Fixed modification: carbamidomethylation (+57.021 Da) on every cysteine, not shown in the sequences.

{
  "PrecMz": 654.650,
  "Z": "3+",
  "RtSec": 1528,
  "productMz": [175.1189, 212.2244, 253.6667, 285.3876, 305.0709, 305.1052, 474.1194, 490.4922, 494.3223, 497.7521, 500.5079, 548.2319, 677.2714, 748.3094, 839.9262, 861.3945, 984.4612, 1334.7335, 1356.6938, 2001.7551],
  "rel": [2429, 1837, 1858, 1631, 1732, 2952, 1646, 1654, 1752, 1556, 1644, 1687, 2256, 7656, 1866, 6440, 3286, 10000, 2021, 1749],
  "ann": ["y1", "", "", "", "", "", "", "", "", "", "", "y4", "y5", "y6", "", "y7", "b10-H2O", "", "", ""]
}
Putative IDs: {"KAVESVDGESVLAEDEER": 0.90}
Monoisotopic mass: 1960.9225 Da | Share of listed intensity explained: 41% | Backbone bonds with an ion: 5 of 17 | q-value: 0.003 | Organism: Sordaria macrospora | Precursor neutral mass: 1960.928 Da

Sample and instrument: Material from Sordaria macrospora was analysed. The digestion used trypsin. Fragment spectra were generated by HCD and measured on Q Exactive HF.